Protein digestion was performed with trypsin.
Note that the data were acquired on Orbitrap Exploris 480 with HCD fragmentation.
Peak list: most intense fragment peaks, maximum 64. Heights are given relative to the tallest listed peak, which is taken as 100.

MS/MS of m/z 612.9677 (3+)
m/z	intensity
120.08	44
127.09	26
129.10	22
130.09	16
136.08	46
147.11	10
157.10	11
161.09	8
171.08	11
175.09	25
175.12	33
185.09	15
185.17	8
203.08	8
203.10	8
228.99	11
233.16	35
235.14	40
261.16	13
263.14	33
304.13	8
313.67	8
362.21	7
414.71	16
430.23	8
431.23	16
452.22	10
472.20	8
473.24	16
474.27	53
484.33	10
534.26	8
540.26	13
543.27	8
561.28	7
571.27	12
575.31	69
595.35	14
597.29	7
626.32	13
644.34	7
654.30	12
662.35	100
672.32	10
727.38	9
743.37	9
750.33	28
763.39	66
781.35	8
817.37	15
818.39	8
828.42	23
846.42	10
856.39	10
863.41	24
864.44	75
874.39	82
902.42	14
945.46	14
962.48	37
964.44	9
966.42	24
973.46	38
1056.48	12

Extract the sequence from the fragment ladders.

The precursor appears at m/z 612.9677 with charge 3+; its neutral mass is 1835.881 Da.

y ions, from the C-terminus, starting at water plus a proton (19.018):
y1 175.12: +156.10 = R
y ion 474.27: +299.15 = a gap consistent with L/I + W
y ion 575.31: +101.04 = T
y ion 662.35: +87.04 = S
y ion 763.39: +101.04 = T
y ion 864.44: +101.05 = T
Interval from the last y ion to the full peptide (MH+): 972.45 = an unread stretch

b fragments, read from the N-terminus, starting with one proton (1.007):
b2 203.08: +202.07 = a gap consistent with A + M, or D + S
b3 304.13: +101.05 = T
b5 540.26: +236.13 = a gap consistent with H + V
b ion 654.30: +114.04 = a gap consistent with N, or G + G
b ion 817.37: +163.07 = Y
b ion 874.39: +57.02 = G
b ion 973.46: +99.07 = V

Partial sequence: {202.07}T{236.13}{114.04}YGVTTST{299.15}R.

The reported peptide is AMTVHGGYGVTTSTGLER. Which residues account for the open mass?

AM accounts for the 202.07 gap (calc. 202.078).
VH accounts for the 236.13 gap (calc. 236.127).
GG accounts for the 114.04 gap (calc. 114.043).
GLE accounts for the 299.15 gap (calc. 299.148).
Its calculated mass is 1835.884 Da, and the precursor gives 1835.881.

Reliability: 99%
Ions assigned: 129.10 int. GV-CO, 136.08 imm. Y, 157.10 int. GV, 175.09 a(2), 175.12 y(1), 185.09 int. TT-H2O, 203.08 b(2), 203.10 int. TT, 304.13 b(3), 474.27 y(4), 540.26 b(5), 575.31 y(5), 644.34 y(6)-H2O, 654.30 b(7), 662.35 y(6), 763.39 y(7), 817.37 b(8), 856.39 b(9)-H2O, 864.44 y(8), 874.39 b(9), 945.46 a(10), 973.46 b(10), 1056.48 b(11)-H2O